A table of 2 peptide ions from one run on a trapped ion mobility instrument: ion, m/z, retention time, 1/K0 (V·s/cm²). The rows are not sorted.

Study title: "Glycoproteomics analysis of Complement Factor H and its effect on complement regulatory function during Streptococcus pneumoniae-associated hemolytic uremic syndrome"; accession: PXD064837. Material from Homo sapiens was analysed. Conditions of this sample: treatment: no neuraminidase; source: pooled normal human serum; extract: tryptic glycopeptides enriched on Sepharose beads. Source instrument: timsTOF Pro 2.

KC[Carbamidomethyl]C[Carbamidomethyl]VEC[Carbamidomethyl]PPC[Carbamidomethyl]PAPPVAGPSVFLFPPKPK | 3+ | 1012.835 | 16.6 min | 1.057
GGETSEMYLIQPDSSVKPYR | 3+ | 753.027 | 13.5 min | 0.983